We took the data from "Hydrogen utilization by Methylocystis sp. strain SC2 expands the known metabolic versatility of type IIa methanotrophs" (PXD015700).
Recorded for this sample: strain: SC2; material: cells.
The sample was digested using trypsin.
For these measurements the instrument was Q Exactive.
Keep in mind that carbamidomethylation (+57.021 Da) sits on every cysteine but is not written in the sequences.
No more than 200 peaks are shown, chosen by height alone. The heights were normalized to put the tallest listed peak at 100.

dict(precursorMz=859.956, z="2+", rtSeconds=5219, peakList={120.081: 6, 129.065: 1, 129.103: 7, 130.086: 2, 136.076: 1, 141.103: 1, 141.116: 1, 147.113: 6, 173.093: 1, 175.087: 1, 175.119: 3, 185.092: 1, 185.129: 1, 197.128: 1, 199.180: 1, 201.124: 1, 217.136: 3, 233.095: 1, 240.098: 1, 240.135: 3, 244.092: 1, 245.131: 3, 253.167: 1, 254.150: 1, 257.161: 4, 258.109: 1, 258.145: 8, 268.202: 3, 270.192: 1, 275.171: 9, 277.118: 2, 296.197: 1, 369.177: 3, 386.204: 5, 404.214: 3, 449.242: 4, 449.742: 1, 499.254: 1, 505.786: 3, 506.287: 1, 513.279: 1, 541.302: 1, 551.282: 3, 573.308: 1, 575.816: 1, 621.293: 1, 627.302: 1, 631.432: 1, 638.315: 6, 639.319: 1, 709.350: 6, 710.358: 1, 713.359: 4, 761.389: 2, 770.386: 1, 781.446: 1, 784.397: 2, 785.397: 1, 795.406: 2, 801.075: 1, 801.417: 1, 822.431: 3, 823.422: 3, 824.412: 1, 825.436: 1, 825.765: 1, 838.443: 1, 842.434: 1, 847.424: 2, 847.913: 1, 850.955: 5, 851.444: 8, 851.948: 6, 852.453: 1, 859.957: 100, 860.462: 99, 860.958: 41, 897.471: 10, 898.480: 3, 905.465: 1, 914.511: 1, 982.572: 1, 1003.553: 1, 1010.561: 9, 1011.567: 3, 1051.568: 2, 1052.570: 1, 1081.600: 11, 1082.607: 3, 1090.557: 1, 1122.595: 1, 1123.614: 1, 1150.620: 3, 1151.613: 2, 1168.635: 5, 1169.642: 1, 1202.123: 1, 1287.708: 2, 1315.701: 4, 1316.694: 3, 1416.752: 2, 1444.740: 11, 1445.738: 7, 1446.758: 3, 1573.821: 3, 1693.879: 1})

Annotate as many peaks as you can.
y1 +K	147.113
y2 +Q	275.171
y3 +E	404.214
y4 +F	551.282
y5 +S	638.315
y6 +A	709.350
y7 +L	822.431
b2 +LR	270.192
b4 +NE	513.279
b6 +AE	713.359
b7 +A	784.397
b8 +L	897.471
b8++	449.242
b9 +L	1010.561
b9++	505.786
b10 +A	1081.600
b10++	541.302
b11 +S	1168.635
b12 +F	1315.701
b13 +E	1444.740
y1-H2O	129.103
y1-NH3	130.086
y2-H2O	257.161
y2-NH3	258.145
y3-H2O	386.204
y5-NH3	621.293
b2-NH3	253.167
b11-H2O	1150.620
b11-H2O++	575.816
a9	982.572
a12	1287.708
a13	1416.752
precursor-H2O++	850.955
precursor-NH3++	851.444
precursor++	859.957
internal-AL	185.129
internal-EQ-H2O	240.098
internal-NE	244.092
internal-EQ	258.109
internal-FE	277.118
imm(F)	120.081
b8++ iso1	449.742
b9++ iso1	506.287
y5 iso1	639.319
y6 iso1	710.358
b7 iso1	785.397
precursor-NH3++ iso1	851.948
precursor-NH3++ iso2	852.453
precursor++ iso1	860.462
precursor++ iso2	860.958
b8 iso1	898.480
b9 iso1	1011.567
b10 iso1	1082.607
b11 iso1	1169.642
b12 iso1	1316.694
b13 iso1	1445.738

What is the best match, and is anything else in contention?
LRNEAEALLASFEQK
Confidence: near certain, 99%